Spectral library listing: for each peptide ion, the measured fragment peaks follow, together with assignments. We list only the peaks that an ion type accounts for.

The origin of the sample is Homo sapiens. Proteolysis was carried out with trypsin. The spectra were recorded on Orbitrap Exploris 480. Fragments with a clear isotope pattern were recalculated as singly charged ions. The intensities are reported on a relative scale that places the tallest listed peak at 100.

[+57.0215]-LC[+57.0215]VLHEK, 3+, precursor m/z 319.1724
Peak: 110.072 / 9 H immonium
Peak: 129.103 / 7 y1-H2O
Peak: 130.087 / 4 y1-NH3
Peak: 133.044 / 9 C(cam) immonium
Peak: 143.119 / 100 a1
Peak: 147.114 / 7 y1
Peak: 207.111 / 3 y3(2+)
Peak: 232.112 / 33 C[+57.0215]V-CO internal
Peak: 251.151 / 10 LH internal
Peak: 258.147 / 7 y2-H2O
Peak: 260.105 / 8 C[+57.0215]V internal
Peak: 267.109 / 6 HE internal
Peak: 276.157 / 9 y2
Peak: 380.195 / 6 LHE internal
Peak: 384.199 / 5 y6-H2O(2+)
Peak: 413.216 / 19 y3
Peak: 510.253 / 2 C[+57.0215]VLH internal
Peak: 526.301 / 49 y4
Peak: 625.370 / 35 y5
Peak: 768.377 / 21 y6-NH3
Peak: 785.400 / 39 y6
Peak: 809.400 / 10 b6
Peak: 955.506 / 8 p
Estimated probability: 90%